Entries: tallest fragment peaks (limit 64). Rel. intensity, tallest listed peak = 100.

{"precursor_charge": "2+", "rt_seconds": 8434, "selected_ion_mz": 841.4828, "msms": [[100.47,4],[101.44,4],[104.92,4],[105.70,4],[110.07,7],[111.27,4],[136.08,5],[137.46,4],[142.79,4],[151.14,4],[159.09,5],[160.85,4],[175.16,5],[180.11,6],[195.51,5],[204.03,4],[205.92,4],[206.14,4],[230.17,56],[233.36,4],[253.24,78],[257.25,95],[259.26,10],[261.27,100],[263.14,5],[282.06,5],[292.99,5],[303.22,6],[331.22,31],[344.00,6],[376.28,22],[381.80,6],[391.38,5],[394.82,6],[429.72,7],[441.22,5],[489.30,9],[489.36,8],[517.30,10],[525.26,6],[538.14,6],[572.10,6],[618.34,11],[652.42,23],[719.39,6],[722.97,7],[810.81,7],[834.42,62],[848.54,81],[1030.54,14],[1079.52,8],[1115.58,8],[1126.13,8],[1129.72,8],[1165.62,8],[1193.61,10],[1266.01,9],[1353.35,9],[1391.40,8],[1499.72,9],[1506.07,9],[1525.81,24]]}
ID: (tmt)-TWTTDPVYLK(tmt)
Probability correct: 50%
Not ruled out: (tmt)-TWTTDPVYIK(tmt), 50%
Observed mass: 1680.951 Da
Peak assignments, taking the likeliest candidate:
- 136.08: imm. Y
- 159.09: imm. W
- 230.17: tag ion
- 303.22: a1
- 331.22: b1
- 376.28: y1
- 489.30: a2
- 489.36: y2
- 517.30: b2
- 618.34: b3
- 652.42: y3
- 719.39: b4
- 834.42: b5
- 848.54: y5
- 1030.54: b7
- 1193.61: b8

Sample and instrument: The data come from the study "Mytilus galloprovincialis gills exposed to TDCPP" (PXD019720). The specimen is from Mytilus galloprovincialis. The sample: run type: fraction series; material: gills; mixed conditions: control, solvent control (acetone) and TDCPP 10 µg/L at 7 and 28 days; extract: high pH reversed-phase peptide fraction; fraction: fraction 6. Proteins were subjected to digestion with trypsin. The spectra were recorded on LTQ Orbitrap Elite.